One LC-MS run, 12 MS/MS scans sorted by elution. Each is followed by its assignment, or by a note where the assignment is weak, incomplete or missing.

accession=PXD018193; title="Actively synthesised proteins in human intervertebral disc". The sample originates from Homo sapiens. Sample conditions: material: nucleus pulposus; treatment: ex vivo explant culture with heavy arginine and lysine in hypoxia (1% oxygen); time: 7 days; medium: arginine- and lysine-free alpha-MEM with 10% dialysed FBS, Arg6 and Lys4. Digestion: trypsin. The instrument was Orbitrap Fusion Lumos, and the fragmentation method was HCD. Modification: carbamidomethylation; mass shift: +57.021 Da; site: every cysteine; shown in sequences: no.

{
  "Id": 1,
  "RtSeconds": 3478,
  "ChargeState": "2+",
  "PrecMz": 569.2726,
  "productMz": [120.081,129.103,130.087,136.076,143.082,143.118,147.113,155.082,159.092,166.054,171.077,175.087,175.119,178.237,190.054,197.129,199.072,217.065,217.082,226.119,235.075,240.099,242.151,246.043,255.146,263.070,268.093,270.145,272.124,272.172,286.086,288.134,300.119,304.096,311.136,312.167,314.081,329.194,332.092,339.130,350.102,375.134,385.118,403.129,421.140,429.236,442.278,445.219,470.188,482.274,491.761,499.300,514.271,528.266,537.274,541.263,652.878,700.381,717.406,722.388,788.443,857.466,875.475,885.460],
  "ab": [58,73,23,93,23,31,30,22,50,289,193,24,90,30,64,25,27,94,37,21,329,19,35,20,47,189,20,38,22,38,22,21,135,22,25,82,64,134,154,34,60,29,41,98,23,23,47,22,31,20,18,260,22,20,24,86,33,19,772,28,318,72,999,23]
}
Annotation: y1 (175.119); y2 (272.172); y3 (329.194); y4 (442.278); y5 (499.300); y7 (717.406); y8 (788.443); y9 (875.475); b2 (263.070); b3 (350.102); b4 (421.140); y2-NH3 (255.146); y3-NH3 (312.167); y5-NH3 (482.274); y7-NH3 (700.381); y9-H2O (857.466); y9-H2O 2+ (429.236); b2-CH4SO (199.072); b3-H2O (332.092); b4-H2O (403.129); a2 (235.075); precursor-CH4SO 2+ (537.274); internal-GP (155.082); internal-AGL (242.151); imm. F (120.081)
Ranked matches:
1. DM(ox)SAFAGLGPR (99%)
Share of listed intensity explained: 68%
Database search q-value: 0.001
Measured neutral mass: 1136.531 Da
Peptide ends: one end was not made by the enzyme

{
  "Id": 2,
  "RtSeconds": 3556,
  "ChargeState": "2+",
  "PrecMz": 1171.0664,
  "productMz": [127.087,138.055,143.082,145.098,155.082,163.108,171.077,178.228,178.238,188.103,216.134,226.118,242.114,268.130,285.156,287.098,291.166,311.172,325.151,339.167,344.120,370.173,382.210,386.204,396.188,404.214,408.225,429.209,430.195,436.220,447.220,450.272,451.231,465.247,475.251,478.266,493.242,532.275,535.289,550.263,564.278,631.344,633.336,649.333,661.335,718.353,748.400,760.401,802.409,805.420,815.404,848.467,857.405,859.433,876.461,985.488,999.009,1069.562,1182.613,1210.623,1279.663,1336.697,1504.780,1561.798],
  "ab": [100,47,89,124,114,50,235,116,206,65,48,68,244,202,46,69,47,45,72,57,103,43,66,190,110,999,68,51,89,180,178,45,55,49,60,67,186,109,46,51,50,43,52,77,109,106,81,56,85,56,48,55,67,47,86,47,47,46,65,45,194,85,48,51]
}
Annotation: y3 (291.166); y4 (404.214); y5 (475.251); y6 (532.275); b2 (155.082); b3 (242.114); b5 (396.188); y2-H2O (216.134); y4-H2O (386.204); a2 (127.087); internal-PGA (226.118); internal-PSGP (339.167); internal-SGPQ (370.173)
Ranked matches:
1. GPSGPQGPGGPPGPKGNSGEPGAP(ox)GSK (35%)
2. something unlisted (65%)
Measured neutral mass: 2340.118 Da

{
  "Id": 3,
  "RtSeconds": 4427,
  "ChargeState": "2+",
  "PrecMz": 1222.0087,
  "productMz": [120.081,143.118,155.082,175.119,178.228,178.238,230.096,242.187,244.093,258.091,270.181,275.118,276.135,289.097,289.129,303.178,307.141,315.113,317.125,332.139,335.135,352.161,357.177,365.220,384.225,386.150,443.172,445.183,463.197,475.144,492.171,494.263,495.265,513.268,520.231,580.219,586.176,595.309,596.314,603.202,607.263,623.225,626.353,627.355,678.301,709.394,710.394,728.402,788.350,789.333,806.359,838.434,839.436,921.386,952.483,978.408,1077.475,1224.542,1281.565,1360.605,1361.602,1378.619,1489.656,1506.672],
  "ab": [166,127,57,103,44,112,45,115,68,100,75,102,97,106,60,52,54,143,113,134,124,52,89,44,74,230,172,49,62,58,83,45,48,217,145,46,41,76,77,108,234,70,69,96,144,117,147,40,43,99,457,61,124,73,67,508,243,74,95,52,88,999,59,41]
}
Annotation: y1 (175.119); y2 (303.178); y4 (520.231); y5 (607.263); y6 (678.301); y7 (806.359); y8 (921.386); y9 (978.408); y10 (1077.475); y11 (1224.542); y12 (1281.565); y13 (1378.619); y14 (1506.672); b3 (335.135); b4 (463.197); b5 (623.225); y7-H2O (788.350); y7-NH3 (789.333); y13-H2O (1360.605); y13-NH3 (1361.602); y14-NH3 (1489.656); b3-H2O (317.125); b4-H2O (445.183); a3 (307.141); internal-GP (155.082); internal-PC-CO (230.096); internal-DQ (244.093); internal-PC (258.091); internal-FQ (276.135); internal-QC (289.097); internal-CGP (315.113); internal-PCQ (386.150); internal-QCGP (443.172); internal-CGPC (475.144); imm. F (120.081)
Ranked matches:
1. (carb)-GSFQCGPCQPGFVGDQASGCQR (85%)
2. something unlisted (15%)
Share of listed intensity explained: 68%
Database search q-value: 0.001
Measured neutral mass: 2442.003 Da

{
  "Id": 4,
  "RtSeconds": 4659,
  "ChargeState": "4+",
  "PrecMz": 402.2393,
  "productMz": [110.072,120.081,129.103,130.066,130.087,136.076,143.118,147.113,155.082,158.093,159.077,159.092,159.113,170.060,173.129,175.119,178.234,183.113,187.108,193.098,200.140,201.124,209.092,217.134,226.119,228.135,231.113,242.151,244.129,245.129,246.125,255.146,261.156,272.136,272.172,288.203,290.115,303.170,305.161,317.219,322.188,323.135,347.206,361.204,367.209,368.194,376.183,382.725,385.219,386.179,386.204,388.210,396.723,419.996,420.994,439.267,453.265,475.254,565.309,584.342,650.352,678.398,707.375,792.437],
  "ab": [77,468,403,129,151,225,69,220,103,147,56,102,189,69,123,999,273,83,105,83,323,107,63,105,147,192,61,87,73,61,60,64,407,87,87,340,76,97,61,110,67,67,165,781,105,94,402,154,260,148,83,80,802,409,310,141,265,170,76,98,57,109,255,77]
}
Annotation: y1 (147.113); y2 (261.156); y3 (376.183); y4 (475.254); b2 (228.135); b5 (584.342); b6 2+ (361.204); b7 (792.437); b7 2+ (396.723); b8 2+ (453.265); y1-H2O (129.103); y1-NH3 (130.087); y2-NH3 (244.129); b7-NH3 2+ (388.210); a2 (200.140); internal-LHA (322.188); imm. H (110.072)
Ranked matches:
1. NLKN(deam)LHALILVN(deam)NK (70%)
2. N(deam)LKNLHALILVN(deam)NK (25%)
Same sequence; the site is what is uncertain.
Measured neutral mass: 1604.928 Da

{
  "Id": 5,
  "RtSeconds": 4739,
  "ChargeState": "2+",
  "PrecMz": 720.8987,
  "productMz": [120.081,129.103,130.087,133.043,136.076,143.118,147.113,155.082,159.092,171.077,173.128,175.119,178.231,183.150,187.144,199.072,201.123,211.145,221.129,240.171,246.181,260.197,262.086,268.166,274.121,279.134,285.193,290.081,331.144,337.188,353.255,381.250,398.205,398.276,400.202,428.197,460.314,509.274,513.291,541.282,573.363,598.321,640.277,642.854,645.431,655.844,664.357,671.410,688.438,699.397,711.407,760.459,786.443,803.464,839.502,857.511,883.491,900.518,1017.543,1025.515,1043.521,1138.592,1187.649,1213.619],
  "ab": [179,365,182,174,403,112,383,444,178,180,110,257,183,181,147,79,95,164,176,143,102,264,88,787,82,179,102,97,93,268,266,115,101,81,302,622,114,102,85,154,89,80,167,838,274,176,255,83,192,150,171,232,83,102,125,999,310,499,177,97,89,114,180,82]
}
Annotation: y1 (147.113); y2 (260.197); y4 (460.314); y6 (688.438); y7 (803.464); y8 (900.518); y12 2+ (664.357); b2 (211.145); b3 (268.166); b4 (381.250); b5 (541.282); y1-H2O (129.103); y1-NH3 (130.087); y6-NH3 (671.410); y7-NH3 (786.443); y8-NH3 (883.491); y9-NH3 (1043.521); y11-NH3 (1213.619); y12-NH3 2+ (655.844); a2 (183.150); a3 (240.171); a4 (353.255); internal-GLC (331.144); internal-PGLC (428.197); internal-PGLCPD (640.277); imm. C(cam) (133.043)
Ranked matches:
1. IPGLCPDGK(carb)SILK (85%)
2. something unlisted (15%)
Share of listed intensity explained: 44%
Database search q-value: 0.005
Measured neutral mass: 1439.783 Da

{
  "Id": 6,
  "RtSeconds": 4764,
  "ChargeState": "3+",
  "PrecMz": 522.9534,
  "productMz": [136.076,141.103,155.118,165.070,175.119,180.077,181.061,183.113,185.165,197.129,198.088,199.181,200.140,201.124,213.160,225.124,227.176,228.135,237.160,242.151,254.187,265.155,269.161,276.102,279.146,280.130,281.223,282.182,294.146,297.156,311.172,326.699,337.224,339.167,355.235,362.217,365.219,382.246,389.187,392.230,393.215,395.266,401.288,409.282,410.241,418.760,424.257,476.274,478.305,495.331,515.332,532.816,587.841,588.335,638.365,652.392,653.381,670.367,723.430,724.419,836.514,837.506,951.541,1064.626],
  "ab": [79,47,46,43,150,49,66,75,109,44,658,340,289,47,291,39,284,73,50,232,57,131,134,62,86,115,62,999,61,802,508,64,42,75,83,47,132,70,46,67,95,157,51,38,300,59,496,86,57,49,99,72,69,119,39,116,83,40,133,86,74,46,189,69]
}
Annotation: y1 (175.119); y3 (401.288); y4 (515.332); y5 (652.392); y5 2+ (326.699); y6 (723.430); y6 2+ (362.217); y7 (836.514); y7 2+ (418.760); y8 (951.541); y8 2+ (476.274); y9 (1064.626); y9 2+ (532.816); y11 2+ (670.367); b2 (228.135); y10-NH3 2+ (588.335); y11-CH4SO 2+ (638.365); b3-CH4SO (311.172); a2 (200.140); internal-LM(ox)Q (389.187)
Ranked matches:
1. NLM(ox)QLN(deam)LAHNILR (99%)
Share of listed intensity explained: 25%
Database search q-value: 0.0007
Measured neutral mass: 1565.838 Da

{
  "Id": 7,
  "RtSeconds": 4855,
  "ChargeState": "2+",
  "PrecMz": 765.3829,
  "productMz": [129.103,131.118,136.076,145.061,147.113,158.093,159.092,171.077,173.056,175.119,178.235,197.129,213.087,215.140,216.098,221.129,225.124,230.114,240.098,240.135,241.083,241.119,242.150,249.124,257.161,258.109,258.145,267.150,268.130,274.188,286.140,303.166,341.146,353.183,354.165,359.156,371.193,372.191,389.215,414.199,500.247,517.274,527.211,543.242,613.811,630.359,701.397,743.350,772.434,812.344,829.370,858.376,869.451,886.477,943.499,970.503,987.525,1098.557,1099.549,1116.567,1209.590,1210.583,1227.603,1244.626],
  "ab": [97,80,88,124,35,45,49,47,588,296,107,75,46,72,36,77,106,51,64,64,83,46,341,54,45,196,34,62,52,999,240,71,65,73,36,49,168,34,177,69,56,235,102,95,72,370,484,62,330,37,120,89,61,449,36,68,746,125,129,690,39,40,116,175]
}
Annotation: y1 (175.119); y2 (274.188); y3 (389.215); y4 (517.274); y5 (630.359); y6 (701.397); y7 (772.434); y8 (886.477); y9 (987.525); y10 (1116.567); y11 (1244.626); b1 (173.056); b2 (286.140); b3 (414.199); b4 (543.242); b7 (829.370); y1-NH3 (158.093); y2-NH3 (257.161); y3-NH3 (372.191); y4-NH3 (500.247); y8-NH3 (869.451); y9-NH3 (970.503); y10-H2O (1098.557); y10-NH3 (1099.549); y11-NH3 (1227.603); y11-H2O 2+ (613.811); b2-H2O (268.130); b7-NH3 (812.344); a1 (145.061); a2 (258.145); internal-TN (216.098); internal-QE-CO (230.114); internal-QE-H2O (240.098); internal-LQ (242.150); internal-QE (258.109); internal-QET-H2O (341.146); internal-LQE-H2O (353.183); internal-QET (359.156); internal-LQE (371.193)
Ranked matches:
1. (carb)-ELQETNAALQDVR (90%)
Share of listed intensity explained: 83%
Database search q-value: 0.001
Measured neutral mass: 1528.751 Da

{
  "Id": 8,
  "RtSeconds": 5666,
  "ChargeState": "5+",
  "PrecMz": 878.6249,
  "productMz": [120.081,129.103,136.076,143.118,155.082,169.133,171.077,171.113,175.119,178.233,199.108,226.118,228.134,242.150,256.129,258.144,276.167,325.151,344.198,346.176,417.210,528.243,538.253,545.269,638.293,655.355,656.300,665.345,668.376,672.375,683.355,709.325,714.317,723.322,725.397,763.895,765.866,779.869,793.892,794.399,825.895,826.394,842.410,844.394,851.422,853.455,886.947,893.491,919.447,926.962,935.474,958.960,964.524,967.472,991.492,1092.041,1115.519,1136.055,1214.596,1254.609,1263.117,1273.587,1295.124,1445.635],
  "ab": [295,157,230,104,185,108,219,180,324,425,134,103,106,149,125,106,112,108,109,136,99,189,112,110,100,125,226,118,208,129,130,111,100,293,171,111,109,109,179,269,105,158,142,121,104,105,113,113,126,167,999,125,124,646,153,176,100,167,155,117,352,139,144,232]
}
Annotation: y1 (175.119); y5 (672.375); y13 2+ (825.895); y16 2+ (967.472); y23 2+ (1295.124); b2 (199.108); b3 (346.176); b6 (683.355); b10 (1115.519); b12 (1273.587); b14 (1445.635); b14 2+ (723.322); b15 2+ (779.869); y13-CH4SO 2+ (793.892); y16-CH4SO 2+ (935.474); y16-NH3 2+ (958.960); y23-CH4SO 2+ (1263.117); b6-H2O (665.345); b14-H2O 2+ (714.317); a2 (171.113); a6 (655.355); internal-PGT (256.129); internal-PFV (344.198); internal-PGTSGQ (528.243); imm. F (120.081); imm. Y (136.076); y13-CH4SO 2+ iso1 (794.399); y13 2+ iso1 (826.394)
Ranked matches:
1. TPFVTHPGYDTGN(deam)GIQLPGTSGQQPSVGQQM(ox)IFEEHGFRR picked at isotope +1 (90%)
Share of listed intensity explained: 55%
Measured neutral mass: 4388.088 Da (M+1 peak)

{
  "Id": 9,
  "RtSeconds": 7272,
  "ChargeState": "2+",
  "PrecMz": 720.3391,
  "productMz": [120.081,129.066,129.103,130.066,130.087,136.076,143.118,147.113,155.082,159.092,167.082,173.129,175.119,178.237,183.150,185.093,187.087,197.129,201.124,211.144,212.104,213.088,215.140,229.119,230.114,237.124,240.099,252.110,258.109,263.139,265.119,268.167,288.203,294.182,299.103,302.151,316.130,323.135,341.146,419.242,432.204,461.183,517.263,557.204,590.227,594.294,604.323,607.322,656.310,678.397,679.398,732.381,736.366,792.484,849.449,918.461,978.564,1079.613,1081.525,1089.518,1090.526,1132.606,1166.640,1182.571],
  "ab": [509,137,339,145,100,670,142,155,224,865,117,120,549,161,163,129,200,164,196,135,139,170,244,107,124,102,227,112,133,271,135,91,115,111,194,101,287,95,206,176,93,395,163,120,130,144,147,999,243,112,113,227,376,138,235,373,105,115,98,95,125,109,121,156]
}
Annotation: y1 (175.119); y3 (419.242); y5 (604.323); y6 (732.381); y7 (918.461); y8 (1081.525); y9 (1182.571); b2 (258.109); b2-H2O (240.099); b3-H2O (341.146); a2 (230.114); imm. F (120.081); imm. Y (136.076); imm. W (159.092)
Ranked matches:
1. EQTYWQANPFR (99%)
Share of listed intensity explained: 34%
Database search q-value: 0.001
Measured neutral mass: 1438.664 Da
Peptide ends: one end was not made by the enzyme

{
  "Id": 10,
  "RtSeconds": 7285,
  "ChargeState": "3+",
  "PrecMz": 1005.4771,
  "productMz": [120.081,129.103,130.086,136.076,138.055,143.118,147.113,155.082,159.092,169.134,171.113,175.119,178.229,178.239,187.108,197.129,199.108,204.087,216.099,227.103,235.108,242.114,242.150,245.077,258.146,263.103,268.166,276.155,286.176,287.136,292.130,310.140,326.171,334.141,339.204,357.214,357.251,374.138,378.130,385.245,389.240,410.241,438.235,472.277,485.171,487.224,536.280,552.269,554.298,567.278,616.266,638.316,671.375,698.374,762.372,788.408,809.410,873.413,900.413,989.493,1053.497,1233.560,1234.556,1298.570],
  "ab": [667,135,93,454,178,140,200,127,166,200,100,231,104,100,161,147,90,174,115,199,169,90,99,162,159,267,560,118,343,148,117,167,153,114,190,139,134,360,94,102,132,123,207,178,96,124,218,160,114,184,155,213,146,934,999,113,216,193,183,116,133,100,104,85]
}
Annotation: y1 (147.113); y2 (276.155); y3 (389.240); y4 (536.280); y6 (762.372); y8 (1053.497); b2 (187.108); b3 (286.176); b4 (385.245); b7 (671.375); y1-H2O (129.103); y1-NH3 (130.086); y2-H2O (258.146); y4-CH4SO (472.277); y6-CH4SO (698.374); y8-CH4SO (989.493); y10-CH4SO (1233.560); b3-H2O (268.166); a4 (357.251); internal-PSG (242.114); internal-ANT (287.136); internal-PVE (326.171); internal-AFD (334.141); internal-SVVA (357.214); internal-PEM(ox) (374.138); internal-DFD (378.130); internal-PSGPV (438.235); internal-PEM(ox)L (487.224); internal-PSGPVE (567.278); internal-PEM(ox)LE (616.266); imm. F (120.081); imm. Y (136.076); y10-CH4SO iso1 (1234.556)
Ranked matches:
1. VSVVANTPSGPVEAFDFDEYQPEM(ox)LEK (35%)
2. something unlisted (65%)
Measured neutral mass: 3013.409 Da

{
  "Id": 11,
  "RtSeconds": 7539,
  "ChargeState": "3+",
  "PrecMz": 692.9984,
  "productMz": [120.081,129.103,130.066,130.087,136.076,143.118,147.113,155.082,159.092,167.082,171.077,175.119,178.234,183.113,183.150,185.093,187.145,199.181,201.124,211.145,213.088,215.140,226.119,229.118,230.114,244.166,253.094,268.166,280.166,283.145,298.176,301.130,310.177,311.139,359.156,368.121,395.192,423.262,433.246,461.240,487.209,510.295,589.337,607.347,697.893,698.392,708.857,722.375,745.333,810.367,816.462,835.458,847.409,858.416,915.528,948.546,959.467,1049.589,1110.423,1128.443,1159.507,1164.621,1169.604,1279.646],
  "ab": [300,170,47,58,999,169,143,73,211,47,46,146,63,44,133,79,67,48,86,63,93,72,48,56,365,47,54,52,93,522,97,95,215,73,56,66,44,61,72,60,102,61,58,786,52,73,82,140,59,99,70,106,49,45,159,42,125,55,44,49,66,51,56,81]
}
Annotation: y1 (147.113); y2 (310.177); y3 (423.262); y4 (510.295); y5 (607.347); y6 (722.375); y7 (835.458); y8 (948.546); y9 (1049.589); y10 (1164.621); y11 (1279.646); y12 2+ (708.857); b2 (311.139); b8 (1128.443); y1-H2O (129.103); y1-NH3 (130.087); y5-H2O (589.337); b8-H2O (1110.423); a2 (283.145); internal-PS-H2O (167.082); internal-SL-H2O (183.113); internal-PS (185.093); internal-TL-CO (187.145); internal-SL (201.124); internal-DP (213.088); internal-TL (215.140); internal-LD (229.118); internal-HN(deam) (253.094); internal-PSL-H2O (280.166); internal-PSL (298.176); internal-YH (301.130); internal-HN(deam)D (368.121); internal-PSLY (461.240); internal-WYH (487.209); imm. F (120.081); imm. Y (136.076); imm. W (159.092)
Ranked matches:
1. YFWYHN(deam)DTLLDPSLYK picked at isotope +1 (90%)
Share of listed intensity explained: 70%
Measured neutral mass: 2075.973 Da (M+1 peak)

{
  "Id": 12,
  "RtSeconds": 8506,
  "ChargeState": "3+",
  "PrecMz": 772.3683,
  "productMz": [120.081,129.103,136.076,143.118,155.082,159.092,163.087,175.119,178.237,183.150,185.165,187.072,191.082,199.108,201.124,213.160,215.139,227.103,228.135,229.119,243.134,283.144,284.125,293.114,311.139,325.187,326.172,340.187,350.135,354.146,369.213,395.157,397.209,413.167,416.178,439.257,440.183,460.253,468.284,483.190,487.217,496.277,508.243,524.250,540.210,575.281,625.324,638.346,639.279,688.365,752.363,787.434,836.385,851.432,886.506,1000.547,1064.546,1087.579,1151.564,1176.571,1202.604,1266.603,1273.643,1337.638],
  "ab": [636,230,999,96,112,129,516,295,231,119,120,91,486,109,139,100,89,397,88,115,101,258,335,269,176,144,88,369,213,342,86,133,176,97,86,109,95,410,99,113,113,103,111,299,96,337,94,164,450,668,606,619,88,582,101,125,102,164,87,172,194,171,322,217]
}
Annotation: y1 (175.119); y4 (524.250); y5 (639.279); y6 (752.363); y7 (851.432); y9 (1064.546); y11 (1266.603); y12 (1337.638); b1 (191.082); b2 (354.146); b3 (483.190); b4 (540.210); y4-CH4SO (460.253); y5-CH4SO (575.281); y5-H2O 2+ (311.139); y6-CH4SO (688.365); y7-CH4SO (787.434); y8-CH4SO (886.506); y9-CH4SO (1000.547); y10-CH4SO (1087.579); y11-CH4SO (1202.604); y12-CH4SO (1273.643); a1 (163.087); internal-GP (155.082); internal-LV-CO (185.165); internal-EG (187.072); internal-PE-CO (199.108); internal-LD-CO (201.124); internal-LV (213.160); internal-EL-CO (215.139); internal-PE (227.103); internal-LD (229.119); internal-EL (243.134); internal-EGP (284.125); internal-YE (293.114); internal-PEL (340.187); internal-YEG (350.135); internal-GPEL (397.209); internal-EGPE (413.167); internal-DSNV (416.178); internal-PELV (439.257); internal-PELVAD (625.324); imm. F (120.081); imm. Y (136.076)
Ranked matches:
1. (carb)-FYEGPELVADSNVVLDTTM(ox)R (90%)
Share of listed intensity explained: 82%
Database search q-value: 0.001
Measured neutral mass: 2314.083 Da